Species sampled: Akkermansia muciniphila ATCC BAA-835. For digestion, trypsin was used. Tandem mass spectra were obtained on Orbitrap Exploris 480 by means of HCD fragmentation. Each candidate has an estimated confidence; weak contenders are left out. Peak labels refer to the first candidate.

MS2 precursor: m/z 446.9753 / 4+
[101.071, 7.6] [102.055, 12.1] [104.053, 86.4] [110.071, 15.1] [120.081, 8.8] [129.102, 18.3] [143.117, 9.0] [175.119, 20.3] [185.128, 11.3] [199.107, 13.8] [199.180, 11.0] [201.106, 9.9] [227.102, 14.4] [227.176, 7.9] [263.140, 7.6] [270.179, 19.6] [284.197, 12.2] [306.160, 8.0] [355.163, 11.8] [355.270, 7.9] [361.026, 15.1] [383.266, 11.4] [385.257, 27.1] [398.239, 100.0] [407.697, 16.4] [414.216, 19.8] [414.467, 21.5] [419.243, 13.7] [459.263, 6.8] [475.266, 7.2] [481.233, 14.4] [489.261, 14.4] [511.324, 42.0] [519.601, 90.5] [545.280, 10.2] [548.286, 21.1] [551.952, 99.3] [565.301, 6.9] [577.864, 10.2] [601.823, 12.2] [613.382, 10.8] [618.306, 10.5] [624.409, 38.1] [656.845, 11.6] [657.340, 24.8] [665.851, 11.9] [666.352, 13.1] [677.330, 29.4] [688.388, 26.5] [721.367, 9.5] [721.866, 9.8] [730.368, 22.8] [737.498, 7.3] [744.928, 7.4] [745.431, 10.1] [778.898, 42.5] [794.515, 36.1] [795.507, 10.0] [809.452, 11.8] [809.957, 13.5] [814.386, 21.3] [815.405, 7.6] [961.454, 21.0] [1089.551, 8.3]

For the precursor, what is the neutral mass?
Mass (neutral) 1783.872 Da, computed as (m/z − 1.00728) × 4.

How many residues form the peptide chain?
Residues: 14.

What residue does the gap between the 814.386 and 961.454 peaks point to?
A residue mass of 147.068, that of phenylalanine (F), matches the observed gap of 147.068.

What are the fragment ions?
175.119 y1 | 306.160 y2 | 419.243 y3 | 548.286 y4 | 677.330 y5 | 814.386 y6 | 407.697 y6^2 | 961.454 y7 | 481.233 y7^2 | 1089.551 y8 | 545.280 y8^2 | 601.823 y9^2 | 665.851 y10^2 | 730.368 y11^2 | 778.898 y12^2 | 519.601 y12^3 | 551.952 y13^3 | 414.216 y13^4 | 656.845 y10-H2O^2 | 657.340 y10-NH3^2 | 721.367 y11-H2O^2 | 201.106 a2 | 199.107 int PE-CO | 227.102 int PE | 355.163 int PEQ | 565.301 int PPEQL | 101.071 imm. Q | 102.055 imm. E | 104.053 imm. M | 110.071 imm. H | 120.081 imm. F | 414.467 y13^4 M+1 | 666.352 y10^2 M+1 | 721.866 y11-H2O^2 M+1

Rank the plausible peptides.
MPPEQLKFHEELMR
Probability: 99%
Lower-ranked matches: none